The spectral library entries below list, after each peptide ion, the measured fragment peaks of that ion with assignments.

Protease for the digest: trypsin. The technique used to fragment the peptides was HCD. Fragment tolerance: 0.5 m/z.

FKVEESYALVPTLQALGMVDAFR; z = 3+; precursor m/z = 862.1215
157.1 15
175.1 14 y1
181.1 22
187.2 16
199.0 14
200.0 11
284.2 10
329.2 13
334.1 11
383.1 9
393.2 57 y3
393.9 16
422.2 14
433.1 10
440.2 25
442.1 11 b7 2+
488.1 10
491.0 9
493.2 10
504.2 13 b4
511.2 19
534.2 9 b9 2+
580.2 12
586.2 11
589.2 9
605.3 10 a5
607.1 20 y5
609.2 9
680.2 9
694.2 10
720.3 10 b6
738.3 12 y6
742.1 10
771.0 10
782.3 8
785.1 9
790.8 9
795.3 100 y7
796.3 51 y7 iso1
797.2 10
821.2 9
908.4 50 y8
909.4 21 y8 iso1
909.8 9
954.5 11 b8
955.3 9
979.4 57 y9
980.4 29 y9 iso1
995.4 10
1039.4 9 a9 or b19 2+
1067.4 25 b9
1068.4 24
1069.5 10
1090.4 9
1091.5 18
1107.5 42 y10
1108.5 21 y10 iso1
1109.5 11
1125.8 9
1148.5 9 b10-H2O
1166.5 25 b10
1418.7 37 y13
1419.7 26 y13 iso1
1420.6 9
Assignment confidence: near certain, 99%

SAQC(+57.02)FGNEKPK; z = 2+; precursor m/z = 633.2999
120.0 22 imm(F)
129.1 74 y1-H2O
130.1 16
131.0 78 a2
146.1 11
147.1 18 y1
159.0 40 b2
160.0 9
172.0 10
176.1 16
178.0 38
200.1 12
209.9 27
226.1 35 y2-H2O
234.2 12
240.1 24
244.1 100 y2
245.2 10
270.0 11 b3-NH3
272.1 29
280.1 20
287.1 25 b3
288.1 15
289.1 17
301.1 13
304.1 15
308.1 11 y5 2+
319.1 18
337.2 13
355.1 10
356.1 9
364.9 13
372.2 38 y3
394.2 20
419.1 9 a4
420.2 10
447.1 15 b4
448.1 27
479.0 14
501.2 12 y4
545.1 23
545.7 42
559.1 11
572.2 9
576.2 13 b5-H2O
590.1 13
591.2 21
608.1 17
615.2 14 y5
672.3 67 y6
673.3 19 y6 iso1
718.2 10
719.2 25
720.2 9
736.2 11
819.4 60 y7
820.4 18 y7 iso1
846.3 14
962.3 16
979.4 60 y8
980.4 25 y8 iso1
1090.4 26 y9-NH3
1091.4 10 y9-NH3 iso1
1107.5 11 y9
Assignment confidence: near certain, 99%

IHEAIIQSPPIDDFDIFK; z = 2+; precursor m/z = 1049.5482
166.0 23
167.1 7
183.0 8
201.1 10
216.1 7
233.0 8 b2-H2O
234.1 19
251.2 75 b2
267.0 13
271.2 16
294.2 27 y2
317.3 13
320.0 9
338.1 18
356.2 8
366.1 26
377.1 10
380.2 78 b3
407.2 9 y3
423.2 24 a4
451.1 100 b4
452.1 14 b4 iso1
479.1 11
493.0 7
522.1 7 y4
536.3 23 a5
538.1 17
564.2 81 b5
565.2 11 b5 iso1
606.2 8
669.4 24 y5
677.3 30 b6
685.1 9
692.2 8
703.2 19
772.2 8
784.3 19 y6
785.3 9 y6 iso1
800.3 61
801.3 18
805.4 17 b7
816.3 8
874.4 8 b8-H2O
892.5 13 b8
893.1 9
899.4 15 y7
913.3 13
914.3 7
982.3 8
1000.5 8
1060.4 13
1061.3 9
1109.5 13 y9
1110.5 12
1188.5 11 y10-H2O
1206.5 100 y10
1207.0 7
1207.5 32
1293.6 27 y11
1294.5 21 y11 iso1
1403.5 9
1404.5 20
1534.7 16 y13
1535.8 10 y13 iso1
Assignment confidence: near certain, 99%

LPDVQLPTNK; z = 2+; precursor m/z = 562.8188
110.0 33
120.1 46
129.1 75 y1-H2O
130.1 19
136.0 19
147.1 30 y1
181.0 21
183.1 23 a2
185.1 29
198.1 10
199.1 14
211.0 13 b2
212.1 21
213.0 97
214.1 18
215.1 31
216.1 26
226.1 20
233.1 10
243.1 12 y2-H2O
261.1 24 y2
262.1 30
285.1 15
294.0 11
312.1 26
313.1 19
326.2 18 b3
327.1 12
329.1 15
343.1 13
345.3 11
362.1 13 y3
397.3 19 a4
424.0 12
425.2 10 b4
438.1 10
440.0 37
441.2 45 y4-H2O
442.1 32
443.1 15
444.1 11
459.2 100 y4
460.2 87
506.1 18
506.8 41 y9 2+
536.1 10
537.1 15
553.2 23 b5
554.3 34
555.2 12
572.3 21 y5
573.3 25
591.2 11
639.3 10
666.3 11 b6
683.3 20 y6-NH3
684.3 10 y6-NH3 iso1
700.3 20 y6
728.3 10
800.4 39
914.4 19 y8
915.4 67
1012.5 28
1013.5 11
Assignment confidence: near certain, 99%